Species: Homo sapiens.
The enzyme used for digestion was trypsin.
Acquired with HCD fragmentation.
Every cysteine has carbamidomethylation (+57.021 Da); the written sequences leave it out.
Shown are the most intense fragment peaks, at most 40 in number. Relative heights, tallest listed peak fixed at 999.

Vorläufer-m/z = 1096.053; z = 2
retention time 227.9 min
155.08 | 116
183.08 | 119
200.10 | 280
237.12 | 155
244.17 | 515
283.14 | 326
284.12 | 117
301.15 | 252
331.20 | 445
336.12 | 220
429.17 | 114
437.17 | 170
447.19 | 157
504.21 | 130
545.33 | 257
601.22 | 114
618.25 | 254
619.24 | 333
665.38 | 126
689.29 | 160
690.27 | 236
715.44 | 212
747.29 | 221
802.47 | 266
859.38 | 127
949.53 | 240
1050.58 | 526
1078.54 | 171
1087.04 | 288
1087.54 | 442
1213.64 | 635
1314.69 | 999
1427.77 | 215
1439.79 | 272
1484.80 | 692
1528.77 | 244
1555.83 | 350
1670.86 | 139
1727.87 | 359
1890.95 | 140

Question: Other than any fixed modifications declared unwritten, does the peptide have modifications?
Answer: No modifications to list.

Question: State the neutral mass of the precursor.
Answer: (m/z − 1.00728) × 2 = 2190.091 Da.

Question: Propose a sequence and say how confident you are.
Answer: QATYGDAGLTYTFSGLTLSPK
Probability correct: 0.99
Not ruled out: none in contention

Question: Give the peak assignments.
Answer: y(2) at 244.17, y(3) at 331.20, y(5) at 545.33, y(7) at 715.44, y(8) at 802.47, y(9) at 949.53, y(10) at 1050.58, y(11) at 1213.64, y(12) at 1314.69, y(13) at 1427.77, y(14) at 1484.80, y(15) at 1555.83, y(16) at 1670.86, y(17) at 1727.87, y(18) at 1890.95, b(2) at 200.10, b(3) at 301.15, b(2)-NH3 at 183.08, b(3)-H2O at 283.14, b(3)-NH3 at 284.12, b(4)-NH3 at 447.19, b(5)-NH3 at 504.21, b(6)-H2O at 618.25, b(6)-NH3 at 619.24, b(7)-H2O at 689.29, b(7)-NH3 at 690.27, b(8)-NH3 at 747.29, p-H2O(2+) at 1087.04, p-NH3(2+) at 1087.54, int YGD at 336.12, int TYGD at 437.17

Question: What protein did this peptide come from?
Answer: DNA oxidative demethylase ALKBH2 (ALKBH2, Q6NS38), residues 112 to 132.